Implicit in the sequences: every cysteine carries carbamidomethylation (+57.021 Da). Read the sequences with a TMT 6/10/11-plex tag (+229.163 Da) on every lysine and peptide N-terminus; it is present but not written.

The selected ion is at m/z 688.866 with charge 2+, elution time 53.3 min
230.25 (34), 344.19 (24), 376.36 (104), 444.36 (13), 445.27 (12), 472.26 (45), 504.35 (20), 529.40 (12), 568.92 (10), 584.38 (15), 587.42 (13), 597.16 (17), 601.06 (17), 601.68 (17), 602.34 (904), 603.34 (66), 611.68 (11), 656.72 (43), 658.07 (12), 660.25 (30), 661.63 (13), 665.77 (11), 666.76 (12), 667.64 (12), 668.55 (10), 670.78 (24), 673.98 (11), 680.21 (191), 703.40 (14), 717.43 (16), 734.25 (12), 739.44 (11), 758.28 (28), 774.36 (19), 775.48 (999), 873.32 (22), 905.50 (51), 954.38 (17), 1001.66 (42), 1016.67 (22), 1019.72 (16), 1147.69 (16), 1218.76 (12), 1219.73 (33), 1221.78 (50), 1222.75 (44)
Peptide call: NQGMDPEK
Confidence: 0.99
Modified residues: only the fixed ones | Elemental formula: C52[13C]8H99N13[15N]2O19S | Calculated mass: 1375.7171 Da | Share of listed intensity explained: 80% | Organism: Paratrimastix pyriformis | Neutral mass: 1375.717 Da
Assigned peaks:
344.19: b1
376.36: y1
472.26: b2
602.34: y3
603.34: y3 M+1
660.25: b4
680.21: p-H2O++
758.28: b5-NH3
775.48: b5
905.50: y6
1001.66: b7
1016.67: y7-NH3

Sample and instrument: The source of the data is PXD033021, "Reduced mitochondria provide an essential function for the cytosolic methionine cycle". Sample source (organism): Paratrimastix pyriformis. Sample details: material: cells; tmt channels: differential centrifugation subcellular fractions (LOPIT). Proteolysis was carried out with trypsin. Spectra were acquired by CID fragmentation; the instrument was Orbitrap Fusion. Fragment m/z values are accurate only to about 0.5.